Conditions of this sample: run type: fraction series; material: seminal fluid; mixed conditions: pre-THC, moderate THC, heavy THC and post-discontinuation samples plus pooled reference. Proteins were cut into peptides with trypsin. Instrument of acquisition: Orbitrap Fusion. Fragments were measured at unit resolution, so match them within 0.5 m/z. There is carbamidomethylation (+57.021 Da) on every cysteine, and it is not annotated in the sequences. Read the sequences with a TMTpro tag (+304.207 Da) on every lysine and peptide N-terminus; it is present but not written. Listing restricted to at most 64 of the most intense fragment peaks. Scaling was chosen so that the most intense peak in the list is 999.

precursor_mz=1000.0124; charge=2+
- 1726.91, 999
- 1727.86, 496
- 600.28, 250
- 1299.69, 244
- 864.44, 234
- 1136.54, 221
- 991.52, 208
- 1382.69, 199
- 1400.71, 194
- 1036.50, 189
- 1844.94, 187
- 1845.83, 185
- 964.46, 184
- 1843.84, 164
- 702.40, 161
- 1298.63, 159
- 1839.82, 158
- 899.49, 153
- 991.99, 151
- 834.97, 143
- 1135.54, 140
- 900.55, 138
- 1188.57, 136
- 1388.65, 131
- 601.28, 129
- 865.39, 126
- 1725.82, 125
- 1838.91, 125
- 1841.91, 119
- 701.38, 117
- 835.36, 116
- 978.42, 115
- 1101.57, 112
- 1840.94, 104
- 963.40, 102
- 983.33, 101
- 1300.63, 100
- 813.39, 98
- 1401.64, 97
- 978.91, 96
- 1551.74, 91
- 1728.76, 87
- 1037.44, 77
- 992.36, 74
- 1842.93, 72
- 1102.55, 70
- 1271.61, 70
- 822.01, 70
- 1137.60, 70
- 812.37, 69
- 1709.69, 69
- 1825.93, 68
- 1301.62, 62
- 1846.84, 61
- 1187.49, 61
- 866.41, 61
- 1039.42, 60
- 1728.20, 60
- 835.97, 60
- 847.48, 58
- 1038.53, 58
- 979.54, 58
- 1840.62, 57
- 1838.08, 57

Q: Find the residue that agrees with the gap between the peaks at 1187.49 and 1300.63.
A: The two peaks differ by 113.14; this matches leucine or isoleucine (L/I), residue mass 113.08.

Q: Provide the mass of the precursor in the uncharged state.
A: A neutral mass of 1998.010 Da follows from (m/z − 1.00728) × 2.

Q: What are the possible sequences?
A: GSYSLSHVYTPNDVR
Assignment confidence: 99%
Close rivals: nothing close

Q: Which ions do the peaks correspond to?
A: 600.28 = y5; 701.38 = y6; 864.44 = y7; 963.40 = y8; 1187.49 = y10; 1300.63 = y11; 812.37 = b5; 899.49 = b6; 1036.50 = b7; 1135.54 = b8; 1298.63 = b9; 1725.82 = b13; 847.48 = y7-17; 601.28 = y5 M+1; 865.39 = y7 M+1; 1037.44 = b7 M+1; 1301.62 = y11 M+1

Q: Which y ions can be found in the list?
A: y5, y6, y7, y8, y10 and y11.

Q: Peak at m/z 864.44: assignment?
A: The m/z 864.44 peak is y7, meaning the last 7 residues (YTPNDVR), charge 1+.

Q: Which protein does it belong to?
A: Beta-hexosaminidase (HEXB, A0A5F7ZGX4), residues 259 to 273 (other genes whose proteins hold it: 1).